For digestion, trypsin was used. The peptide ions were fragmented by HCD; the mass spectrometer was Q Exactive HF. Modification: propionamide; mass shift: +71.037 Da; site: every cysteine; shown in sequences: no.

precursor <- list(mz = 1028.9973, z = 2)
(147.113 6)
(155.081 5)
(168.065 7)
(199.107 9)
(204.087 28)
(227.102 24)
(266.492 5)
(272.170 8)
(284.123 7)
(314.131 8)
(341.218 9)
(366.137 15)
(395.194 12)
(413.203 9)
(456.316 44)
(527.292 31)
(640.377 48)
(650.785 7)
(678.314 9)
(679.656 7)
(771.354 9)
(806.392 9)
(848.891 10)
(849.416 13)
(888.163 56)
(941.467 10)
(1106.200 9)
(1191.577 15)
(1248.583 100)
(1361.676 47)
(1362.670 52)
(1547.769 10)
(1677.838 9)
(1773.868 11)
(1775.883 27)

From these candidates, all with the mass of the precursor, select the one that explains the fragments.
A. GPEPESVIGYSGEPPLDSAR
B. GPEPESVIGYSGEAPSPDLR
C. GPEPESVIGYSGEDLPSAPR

Candidate C. Matched b and y ion counts: 8 for A, 8 for B and 11 for C.

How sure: confident, 99%
Interpreted peaks: {"155.081": "b2", "199.107": "PE-CO internal", "227.102": "PE internal", "272.170": "y2", "284.123": "b3", "413.203": "PESV internal", "527.292": "y5", "640.377": "y6", "678.314": "b7-H2O", "941.467": "y9", "1191.577": "y11", "1248.583": "y12", "1361.676": "y13", "1362.670": "y13 isotope", "1547.769": "y15", "1773.868": "y17"}